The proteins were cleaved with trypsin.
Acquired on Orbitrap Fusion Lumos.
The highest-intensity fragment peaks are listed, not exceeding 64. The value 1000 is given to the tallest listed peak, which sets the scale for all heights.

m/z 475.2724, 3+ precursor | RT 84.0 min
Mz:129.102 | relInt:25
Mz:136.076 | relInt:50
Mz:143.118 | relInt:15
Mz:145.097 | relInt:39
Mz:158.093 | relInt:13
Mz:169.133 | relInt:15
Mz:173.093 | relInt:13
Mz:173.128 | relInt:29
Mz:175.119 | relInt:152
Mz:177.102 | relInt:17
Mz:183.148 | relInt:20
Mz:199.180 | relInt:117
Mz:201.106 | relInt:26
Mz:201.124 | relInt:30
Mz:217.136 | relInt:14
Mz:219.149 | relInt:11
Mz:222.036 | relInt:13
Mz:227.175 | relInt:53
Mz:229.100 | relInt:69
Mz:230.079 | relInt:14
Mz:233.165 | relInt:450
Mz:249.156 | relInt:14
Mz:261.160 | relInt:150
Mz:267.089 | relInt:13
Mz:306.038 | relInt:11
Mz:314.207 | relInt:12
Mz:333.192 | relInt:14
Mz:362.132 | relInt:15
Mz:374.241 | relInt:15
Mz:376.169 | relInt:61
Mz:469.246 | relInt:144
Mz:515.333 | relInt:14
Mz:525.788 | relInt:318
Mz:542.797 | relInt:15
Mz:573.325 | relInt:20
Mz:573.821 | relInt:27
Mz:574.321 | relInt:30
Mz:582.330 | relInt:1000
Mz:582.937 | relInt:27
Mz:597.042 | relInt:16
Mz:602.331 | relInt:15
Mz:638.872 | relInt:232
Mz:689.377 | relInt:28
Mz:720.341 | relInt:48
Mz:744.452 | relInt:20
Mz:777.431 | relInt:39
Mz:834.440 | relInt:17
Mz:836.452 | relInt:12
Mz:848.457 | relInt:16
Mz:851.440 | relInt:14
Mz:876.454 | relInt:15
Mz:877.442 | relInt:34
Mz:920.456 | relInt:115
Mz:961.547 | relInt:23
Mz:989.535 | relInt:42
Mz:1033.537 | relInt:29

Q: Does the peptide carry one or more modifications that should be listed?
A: Modifications to report: none.

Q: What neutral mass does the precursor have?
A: That works out to 1422.795 Da: (m/z − 1.00728) × 3.

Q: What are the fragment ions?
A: y1+ +R 175.119 | y7++ 469.246 | y8++ +L 525.788 | y9++ +L 582.330 | y10++ +L 638.872 | b2+ +FL 261.160 | b3+ +L 374.241 | y1-NH3+ 158.093 | y5-NH3+ 720.341 | y7-NH3+ 920.456 | y8-NH3+ 1033.537 | y9-H2O++ 573.325 | y9-NH3++ 573.821 | a2+ 233.165 | internal-LS-CO 173.128 | internal-LL-CO 199.180 | internal-LS 201.124 | internal-LL 227.175 | internal-LLS 314.207 | imm(Y) 136.076 | y9-NH3++ iso1 574.321

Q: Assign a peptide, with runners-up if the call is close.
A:
* FLLLSINRYER, 99%

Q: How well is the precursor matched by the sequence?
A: Using the theoretical m/z of 475.2734, one obtains an error of -2.1 ppm.